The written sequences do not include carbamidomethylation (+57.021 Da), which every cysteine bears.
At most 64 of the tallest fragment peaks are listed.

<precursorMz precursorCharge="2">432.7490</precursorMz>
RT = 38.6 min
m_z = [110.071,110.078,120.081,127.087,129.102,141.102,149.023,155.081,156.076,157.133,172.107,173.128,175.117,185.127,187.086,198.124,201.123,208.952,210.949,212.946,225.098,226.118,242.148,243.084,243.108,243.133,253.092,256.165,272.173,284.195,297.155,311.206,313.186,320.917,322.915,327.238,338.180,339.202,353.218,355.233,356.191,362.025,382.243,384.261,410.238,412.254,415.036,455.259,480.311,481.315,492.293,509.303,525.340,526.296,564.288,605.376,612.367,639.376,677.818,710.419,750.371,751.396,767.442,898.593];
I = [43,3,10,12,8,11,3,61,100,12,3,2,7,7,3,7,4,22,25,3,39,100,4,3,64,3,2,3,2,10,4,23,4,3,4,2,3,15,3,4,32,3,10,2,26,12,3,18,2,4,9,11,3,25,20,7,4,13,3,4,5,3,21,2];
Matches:
1) PGALAVLSH (prob. 99%)
PTMs: none; Molecular formula: C39H65N11O11; Explained intensity: 77%; Bond coverage: 8 of 8; Source protein: Ubiquitin carboxyl-terminal hydrolase 38 (USP38, Q8NB14); Precursor neutral mass: 863.483 Da
Peak annotations:
110.071: Imm-H
127.087: a(2)
155.081: b(2)
156.076: y(1)
157.133: int AL-CO
173.128: int LS-CO
185.127: int AL
198.124: a(3)
201.123: int LS
225.098: y(2)-H2O
226.118: b(3)
242.148: int GAL
243.108: y(2)
256.165: int ALA
284.195: int LAV
311.206: a(4)
313.186: int GALA
338.180: y(3)-H2O
339.202: b(4)
355.233: int ALAV
356.191: y(3)
382.243: a(5)
410.238: b(5)
455.259: y(4)
509.303: b(6)
526.296: y(5)
639.376: y(6)
710.419: y(7)
767.442: y(8)

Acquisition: Sampled organism(s): Homo sapiens. MS/MS fragmentation: HCD.